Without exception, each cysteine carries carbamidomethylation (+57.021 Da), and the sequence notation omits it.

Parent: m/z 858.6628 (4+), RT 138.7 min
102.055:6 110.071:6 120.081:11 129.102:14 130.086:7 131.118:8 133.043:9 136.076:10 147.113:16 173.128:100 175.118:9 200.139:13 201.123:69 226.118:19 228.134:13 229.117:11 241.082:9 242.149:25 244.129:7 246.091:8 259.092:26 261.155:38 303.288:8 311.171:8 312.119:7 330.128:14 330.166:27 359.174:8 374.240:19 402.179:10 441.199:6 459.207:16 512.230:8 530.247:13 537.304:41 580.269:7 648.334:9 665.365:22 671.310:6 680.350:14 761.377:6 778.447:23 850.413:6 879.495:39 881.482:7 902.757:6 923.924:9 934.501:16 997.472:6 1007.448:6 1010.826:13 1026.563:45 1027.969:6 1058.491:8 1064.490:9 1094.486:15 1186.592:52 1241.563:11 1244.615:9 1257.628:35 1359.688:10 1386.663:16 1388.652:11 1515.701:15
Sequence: LQCPQVDLFYLHAPDHGTPVEETLHACQR
Conf.: 90%
Calculated mass: 3430.6187 Da; Error: +1.0 ppm; Cleavages seen: 7 of 28; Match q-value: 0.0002; Source protein: Aflatoxin B1 aldehyde reductase member 2 (AKR7A2, O43488); Order not fixed by the main ion series: L1-Q2, P4-V6, D7-L11, H12-A13, P14-L24, H25-Q28
Peak annotations:
b2 242.149
y26^2 1515.701
y26^3 1010.826
immonium F 120.081
b11-H2O 1359.688
b3 402.179
immonium Y 136.076
y16^2 923.924
y1 175.118
immonium C(cam) 133.043
y5 671.310
immonium H 110.071
y23^3 902.757
immonium E 102.055
y18^2 1027.969
Further peaks fit a co-eluting peptide: SIEEACFTLQYLNK [z=2] - y1 147.113, b2 201.123, y2 261.155, b3 330.166, y3 374.240, b4 459.207, b5 530.247, y4 537.304, y6 778.447, y7 879.495, y8 1026.563, y9 1186.592, y10 1257.628, y11 1386.663

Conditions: The sample was prepared from Homo sapiens. Recorded for this sample: material: brain tissue; clinical group: idiopathic Parkinson's disease. The protease here was trypsin. Instrument: Q Exactive HF (fragmentation by HCD).